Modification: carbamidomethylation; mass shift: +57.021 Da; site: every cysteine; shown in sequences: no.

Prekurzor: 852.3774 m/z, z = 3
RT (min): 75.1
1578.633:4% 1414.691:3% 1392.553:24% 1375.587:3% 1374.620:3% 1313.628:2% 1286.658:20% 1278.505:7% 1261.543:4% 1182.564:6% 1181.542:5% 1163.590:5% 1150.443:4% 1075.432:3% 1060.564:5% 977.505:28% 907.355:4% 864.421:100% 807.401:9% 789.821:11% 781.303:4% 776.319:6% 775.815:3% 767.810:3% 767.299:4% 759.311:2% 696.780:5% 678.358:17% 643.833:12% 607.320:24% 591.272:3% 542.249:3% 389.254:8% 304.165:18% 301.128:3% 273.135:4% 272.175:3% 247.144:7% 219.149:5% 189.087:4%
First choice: STEGYTHMGGEGANWIGEAPFSTR
ID confidence: 90%
Modifications: none
Chemical formula: C110H159N31O38S
Mass error: -3.1 ppm
Share of listed intensity explained: 72%
Bond coverage: 11 of 23
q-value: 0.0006
Neutral mass: 2554.110 Da
Order not shown by the fragments: S1-T2, E3-H7, G9-E11, G12-A13, P20-R24
Ion assignments: y8 (864.421), y9 (977.505), y5 (607.320), b14 (1392.553), y5^2+ (304.165), y6 (678.358), b15^2+ (789.821), y7 (807.401), b13 (1278.505), b7 (776.319), b14^2+ (696.780), y10 (1163.590), b15 (1578.633), int. NW-CO (273.135), b11 (1150.443), b15-NH3^2+ (781.303), b8 (907.355), b2 (189.087), int. NW (301.128)

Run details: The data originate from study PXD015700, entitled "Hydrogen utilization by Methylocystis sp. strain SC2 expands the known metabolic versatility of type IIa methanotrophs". The biological source of the sample is Methylocystis hydrogenophila. Sample details: strain: SC2; material: cells. The peptides come from proteins digested with trypsin. Instrument of acquisition: Q Exactive.